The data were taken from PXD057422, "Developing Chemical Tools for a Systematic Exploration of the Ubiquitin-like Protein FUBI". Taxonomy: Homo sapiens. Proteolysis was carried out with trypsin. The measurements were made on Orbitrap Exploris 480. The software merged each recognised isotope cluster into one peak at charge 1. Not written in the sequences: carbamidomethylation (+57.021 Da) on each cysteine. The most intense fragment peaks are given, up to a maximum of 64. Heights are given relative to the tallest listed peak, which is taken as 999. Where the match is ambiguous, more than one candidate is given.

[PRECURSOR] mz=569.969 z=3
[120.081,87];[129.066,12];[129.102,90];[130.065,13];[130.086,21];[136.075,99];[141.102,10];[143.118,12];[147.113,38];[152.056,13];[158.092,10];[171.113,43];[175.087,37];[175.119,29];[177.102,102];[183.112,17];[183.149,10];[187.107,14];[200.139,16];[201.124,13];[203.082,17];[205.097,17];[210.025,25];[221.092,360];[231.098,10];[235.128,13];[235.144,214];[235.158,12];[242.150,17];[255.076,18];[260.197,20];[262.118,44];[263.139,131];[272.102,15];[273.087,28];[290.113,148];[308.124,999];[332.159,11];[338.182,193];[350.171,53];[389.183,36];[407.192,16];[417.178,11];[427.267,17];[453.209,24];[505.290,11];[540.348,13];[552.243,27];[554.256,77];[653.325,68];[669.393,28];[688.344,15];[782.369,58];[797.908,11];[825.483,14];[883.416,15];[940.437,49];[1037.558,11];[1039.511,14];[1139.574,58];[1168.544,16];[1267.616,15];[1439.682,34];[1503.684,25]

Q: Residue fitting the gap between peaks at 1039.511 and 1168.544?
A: The spacing of 129.033 matches glutamate (E), whose residue mass is 129.043.

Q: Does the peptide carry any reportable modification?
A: No.

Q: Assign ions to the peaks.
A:
ion	m/z
y1+	175.119
y2+	338.182
y3+	453.209
y4+	554.256
y5+	653.325
y6+	782.369
y7+	883.416
y8+	940.437
y9+	1039.511
y10+	1168.544
y11+	1267.616
y15++	797.908
b2+	171.113
b3+	242.150
b6+	540.348
b7+	669.393
b9+	825.483
y1-NH3+	158.092
b11-H2O+	1037.558
a2+	143.118
immonium Y	136.075

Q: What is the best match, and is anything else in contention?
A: LGAAKVEVGTEVTDYR (99%)

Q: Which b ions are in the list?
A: b2, b3, b6, b7 and b9.